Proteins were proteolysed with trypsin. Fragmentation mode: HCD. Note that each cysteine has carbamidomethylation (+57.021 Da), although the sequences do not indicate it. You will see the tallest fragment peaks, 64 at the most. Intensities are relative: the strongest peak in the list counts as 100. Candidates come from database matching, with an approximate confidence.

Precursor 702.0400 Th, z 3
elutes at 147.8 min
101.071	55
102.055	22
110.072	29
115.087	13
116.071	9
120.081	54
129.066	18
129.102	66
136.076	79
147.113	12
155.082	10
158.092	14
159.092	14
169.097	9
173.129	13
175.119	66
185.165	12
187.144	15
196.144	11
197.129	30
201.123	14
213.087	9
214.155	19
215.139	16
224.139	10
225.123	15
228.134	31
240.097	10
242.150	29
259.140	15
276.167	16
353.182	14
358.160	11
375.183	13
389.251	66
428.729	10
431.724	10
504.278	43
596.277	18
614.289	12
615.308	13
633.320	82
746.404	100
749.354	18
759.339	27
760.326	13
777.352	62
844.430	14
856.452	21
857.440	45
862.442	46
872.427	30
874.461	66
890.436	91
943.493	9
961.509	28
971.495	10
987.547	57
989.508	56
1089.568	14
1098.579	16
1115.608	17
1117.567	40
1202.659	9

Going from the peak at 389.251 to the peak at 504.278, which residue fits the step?
The residue matching the gap of 115.027 is aspartate (D), residue mass 115.027.

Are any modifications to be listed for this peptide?
No.

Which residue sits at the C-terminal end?
R, that is, arginine.

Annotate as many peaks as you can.
- y6+, 746.404
- b7+, 890.436
- y5+, 633.320
- immonium Y, 136.076
- y3+, 389.251
- y7+, 874.461
- y1+, 175.119
- b6+, 777.352
- y8+, 987.547
- b8+, 989.508
- immonium Q, 101.071
- a7+, 862.442
- y7-NH3+, 857.440
- y4+, 504.278
- b9+, 1117.567
- int. VQ, 228.134
- b7-H2O+, 872.427
- int. LT-H2O, 197.129
- int. QL, 242.150
- a8+, 961.509
- b6-H2O+, 759.339
- a1+, 102.055
- y7-H2O+, 856.452
- int. QL-CO, 214.155
- a6+, 749.354
- b5-H2O+, 596.277
- y9+, 1115.608
- y2+, 276.167
- y9-NH3+, 1098.579
- int. LT, 215.139
- int. LT-CO, 187.144
- y2-NH3+, 259.140
- a9+, 1089.568
- y1-NH3+, 158.092
- y5-H2O+, 615.308
- b6-NH3+, 760.326
- b5+, 614.289
- int. IED, 358.160
- b8-H2O+, 971.495
- b2-H2O+, 240.097
- y7-H2O++, 428.729

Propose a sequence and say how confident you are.
EQERAYIVQLQIEDLTR (confidence 99%)

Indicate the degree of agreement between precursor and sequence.
Expected m/z 702.0393; deviation +1.0 ppm.

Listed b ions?
b5, b6, b7, b8 and b9.